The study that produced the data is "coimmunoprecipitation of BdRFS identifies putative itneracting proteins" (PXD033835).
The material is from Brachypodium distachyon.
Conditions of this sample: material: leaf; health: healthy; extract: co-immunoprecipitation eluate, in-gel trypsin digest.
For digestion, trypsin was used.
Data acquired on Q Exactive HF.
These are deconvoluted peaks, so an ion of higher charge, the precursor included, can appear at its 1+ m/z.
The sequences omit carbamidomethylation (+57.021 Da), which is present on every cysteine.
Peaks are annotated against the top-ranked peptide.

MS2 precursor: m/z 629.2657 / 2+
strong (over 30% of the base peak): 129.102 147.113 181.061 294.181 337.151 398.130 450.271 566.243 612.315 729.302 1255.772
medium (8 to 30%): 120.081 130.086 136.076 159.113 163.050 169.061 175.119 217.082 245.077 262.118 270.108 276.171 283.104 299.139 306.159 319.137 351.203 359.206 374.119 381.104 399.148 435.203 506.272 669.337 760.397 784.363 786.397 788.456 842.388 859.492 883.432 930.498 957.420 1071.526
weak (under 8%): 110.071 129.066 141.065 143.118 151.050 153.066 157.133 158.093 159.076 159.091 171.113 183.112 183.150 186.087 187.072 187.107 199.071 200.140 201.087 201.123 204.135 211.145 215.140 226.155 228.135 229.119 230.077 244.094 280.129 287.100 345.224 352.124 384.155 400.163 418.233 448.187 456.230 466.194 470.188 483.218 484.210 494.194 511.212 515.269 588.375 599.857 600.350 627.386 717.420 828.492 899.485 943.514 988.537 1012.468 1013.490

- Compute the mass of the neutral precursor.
  It comes to 1256.517 Da, via (m/z − 1.00728) × 2.

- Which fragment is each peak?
  136.076 → imm. Y
158.093 → y1-NH3
159.076 → a2
169.061 → b2-H2O
175.119 → y1
187.072 → b2
283.104 → b3-H2O
287.100 → internal-GND
306.159 → y2
398.130 → b4-H2O
435.203 → y3
511.212 → b5-H2O
566.243 → y4
729.302 → y5
842.388 → y6
957.420 → y7

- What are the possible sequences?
  EGNDLYMEMR - 99%